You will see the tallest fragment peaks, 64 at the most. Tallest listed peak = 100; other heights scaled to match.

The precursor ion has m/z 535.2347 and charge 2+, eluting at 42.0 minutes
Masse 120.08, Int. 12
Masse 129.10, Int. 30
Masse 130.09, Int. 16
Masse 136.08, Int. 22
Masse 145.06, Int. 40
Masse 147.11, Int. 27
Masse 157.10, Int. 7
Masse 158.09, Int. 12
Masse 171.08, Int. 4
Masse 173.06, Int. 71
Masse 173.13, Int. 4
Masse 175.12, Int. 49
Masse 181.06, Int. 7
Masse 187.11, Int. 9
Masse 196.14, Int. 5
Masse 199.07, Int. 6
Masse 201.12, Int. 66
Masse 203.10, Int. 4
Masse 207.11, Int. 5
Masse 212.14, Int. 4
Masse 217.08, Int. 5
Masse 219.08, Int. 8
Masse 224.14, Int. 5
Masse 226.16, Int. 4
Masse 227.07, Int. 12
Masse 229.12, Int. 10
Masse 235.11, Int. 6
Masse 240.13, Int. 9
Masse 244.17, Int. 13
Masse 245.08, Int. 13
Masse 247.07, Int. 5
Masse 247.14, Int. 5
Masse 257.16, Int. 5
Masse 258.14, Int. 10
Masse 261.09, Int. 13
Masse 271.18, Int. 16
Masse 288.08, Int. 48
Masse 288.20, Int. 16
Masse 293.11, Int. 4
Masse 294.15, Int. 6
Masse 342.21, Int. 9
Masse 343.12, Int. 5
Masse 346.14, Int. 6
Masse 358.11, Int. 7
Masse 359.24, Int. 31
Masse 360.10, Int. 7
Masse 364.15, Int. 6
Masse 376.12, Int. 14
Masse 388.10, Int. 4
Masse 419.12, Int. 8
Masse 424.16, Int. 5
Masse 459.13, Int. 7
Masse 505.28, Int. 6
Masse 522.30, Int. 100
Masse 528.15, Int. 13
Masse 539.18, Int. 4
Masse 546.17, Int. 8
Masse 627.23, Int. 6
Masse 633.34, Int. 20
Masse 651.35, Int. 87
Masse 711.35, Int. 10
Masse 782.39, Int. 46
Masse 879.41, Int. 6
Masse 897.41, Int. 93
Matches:
#1 [Carbamyl]-EDMEYALR (confidence 0.99)
Chemical formula: C44H68N12O17S
Monoisotopic mass: 1068.4546 Da
Share of listed intensity explained: 68%
Backbone bonds with an ion: 7 of 7
Protein: Serine/arginine-rich splicing factor 9 (SRSF9, Q13242)
Species: Homo sapiens
Residues whose order the peaks leave open: none
Peak labels: [(136.08, "Imm-Y"), (145.06, "a1"), (158.09, "y1-NH3"), (173.06, "b1"), (175.12, "y1"), (207.11, "int YA-CO"), (219.08, "int DM-CO"), (235.11, "int YA"), (247.07, "int DM"), (261.09, "int ME"), (271.18, "y2-NH3"), (288.08, "b2"), (288.20, "y2"), (293.11, "int EY"), (342.21, "y3-NH3"), (346.14, "int EYA-H2O"), (358.11, "int DME-H2O"), (359.24, "y3"), (364.15, "int EYA"), (376.12, "int DME"), (419.12, "b3"), (424.16, "int MEY"), (505.28, "y4-NH3"), (522.30, "y4"), (539.18, "int DMEY"), (633.34, "y5-H2O"), (651.35, "y5"), (782.39, "y6"), (879.41, "y7-H2O"), (897.41, "y7")]

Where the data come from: This one is from Homo sapiens. Sample details: clinical group: histologically normal; time: adult; material: monocytes; extract: basic reversed-phase peptide fractionation; method: basic reversed-phase fractionation, LTQ Orbitrap Elite; fraction: 12. Digestion protease: trypsin. Dissociation method: HCD.